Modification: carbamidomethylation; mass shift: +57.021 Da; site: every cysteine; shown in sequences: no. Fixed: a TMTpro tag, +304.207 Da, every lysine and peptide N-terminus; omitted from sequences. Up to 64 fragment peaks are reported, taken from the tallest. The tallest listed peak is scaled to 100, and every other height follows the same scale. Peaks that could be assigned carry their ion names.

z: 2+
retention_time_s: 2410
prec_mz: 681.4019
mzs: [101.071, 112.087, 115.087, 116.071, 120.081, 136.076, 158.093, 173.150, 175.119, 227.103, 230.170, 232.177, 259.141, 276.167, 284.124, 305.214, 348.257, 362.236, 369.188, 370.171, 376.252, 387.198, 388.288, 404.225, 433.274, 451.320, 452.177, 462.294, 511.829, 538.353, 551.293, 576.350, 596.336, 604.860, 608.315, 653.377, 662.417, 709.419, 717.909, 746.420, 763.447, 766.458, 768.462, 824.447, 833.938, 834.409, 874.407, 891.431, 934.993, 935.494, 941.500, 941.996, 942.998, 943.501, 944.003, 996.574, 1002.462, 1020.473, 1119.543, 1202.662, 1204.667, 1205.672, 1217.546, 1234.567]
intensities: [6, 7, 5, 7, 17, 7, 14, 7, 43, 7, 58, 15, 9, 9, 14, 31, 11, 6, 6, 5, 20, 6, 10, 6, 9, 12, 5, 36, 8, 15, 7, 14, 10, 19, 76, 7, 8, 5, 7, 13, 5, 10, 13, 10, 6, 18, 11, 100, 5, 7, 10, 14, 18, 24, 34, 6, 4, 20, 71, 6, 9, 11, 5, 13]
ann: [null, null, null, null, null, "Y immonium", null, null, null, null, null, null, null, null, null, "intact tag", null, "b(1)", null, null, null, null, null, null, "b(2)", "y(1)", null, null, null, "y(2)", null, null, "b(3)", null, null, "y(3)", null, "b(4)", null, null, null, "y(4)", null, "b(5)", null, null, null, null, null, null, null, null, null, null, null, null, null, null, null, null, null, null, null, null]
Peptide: GAYIDSK
Probability correct: 85%
Alternative assignments: none of these (prob. 15%)
PTMs: only the fixed ones | Chemical formula: C49[13C]14H102N10[15N]4O18 | Explained intensity: 12% | Cleavages seen: 6 of 6 | From protein: Small ribosomal subunit protein uS17x (RPS11C, P42733) | Protein positions: 52-58 | Measured neutral mass: 1360.789 Da | Order taken from the database: none

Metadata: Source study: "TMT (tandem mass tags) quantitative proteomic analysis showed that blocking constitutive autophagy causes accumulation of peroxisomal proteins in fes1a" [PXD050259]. organism=Arabidopsis thaliana. The sample: material: seedlings; medium: MS solid medium. Enzyme: trypsin. Precursors were fragmented using HCD; instrument: Q Exactive HF.